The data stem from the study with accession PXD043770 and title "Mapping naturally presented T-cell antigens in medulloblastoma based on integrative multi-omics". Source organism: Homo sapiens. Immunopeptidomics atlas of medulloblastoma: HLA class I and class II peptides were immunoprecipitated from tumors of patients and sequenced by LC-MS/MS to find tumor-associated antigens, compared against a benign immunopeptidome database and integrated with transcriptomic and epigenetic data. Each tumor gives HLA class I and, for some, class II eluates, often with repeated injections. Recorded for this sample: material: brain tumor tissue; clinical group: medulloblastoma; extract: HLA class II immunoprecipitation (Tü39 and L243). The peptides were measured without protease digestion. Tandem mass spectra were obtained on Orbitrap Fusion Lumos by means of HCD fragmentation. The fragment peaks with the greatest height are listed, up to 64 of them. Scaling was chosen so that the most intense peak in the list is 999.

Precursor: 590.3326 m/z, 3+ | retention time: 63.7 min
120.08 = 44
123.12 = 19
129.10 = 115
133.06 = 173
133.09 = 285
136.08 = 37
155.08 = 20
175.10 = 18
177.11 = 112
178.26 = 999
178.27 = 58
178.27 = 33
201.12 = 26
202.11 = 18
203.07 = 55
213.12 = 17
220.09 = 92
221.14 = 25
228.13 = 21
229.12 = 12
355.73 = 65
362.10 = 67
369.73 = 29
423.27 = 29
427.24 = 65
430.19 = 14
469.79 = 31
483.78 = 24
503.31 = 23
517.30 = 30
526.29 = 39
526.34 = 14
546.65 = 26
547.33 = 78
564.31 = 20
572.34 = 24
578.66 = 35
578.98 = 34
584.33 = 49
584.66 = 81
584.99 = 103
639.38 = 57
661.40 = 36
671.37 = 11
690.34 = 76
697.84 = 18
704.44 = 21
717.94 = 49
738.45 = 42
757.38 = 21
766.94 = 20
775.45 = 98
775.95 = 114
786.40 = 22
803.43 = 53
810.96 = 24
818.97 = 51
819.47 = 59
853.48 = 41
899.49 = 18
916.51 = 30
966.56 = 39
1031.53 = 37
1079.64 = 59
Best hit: [Gln->pyro-Glu]-QTKGKIVDLLKNLDSN (0.99)
Formula: C77H133N21O26
Calculated monoisotopic mass: 1767.9731 Da
Bond coverage: 10 of 15
Source protein: Plasma serine protease inhibitor (SERPINA5, P05154)
Location: 179-194
Protein's organism: Homo sapiens
Peak labels:
  133.06 y1
  203.07 y2-NH3
  220.09 y2
  369.73 b7 2+
  427.24 b8 2+
  430.19 y4-H2O
  483.78 b9 2+
  526.29 b5
  584.33 prec-H2O 3+
  584.66 prec-NH3 3+
  584.99 prec-NH3 3+ M+1
  639.38 b6
  661.40 b12 2+
  690.34 y6
  717.94 b13 2+
  738.45 b7
  766.94 b14-NH3 2+
  775.45 b14 2+
  775.95 b14 2+ M+1
  786.40 y7-NH3
  803.43 y7
  818.97 b15 2+
  819.47 b15 2+ M+1
  853.48 b8
  899.49 y8-NH3
  916.51 y8
  966.56 b9
  1031.53 y9
  1079.64 b10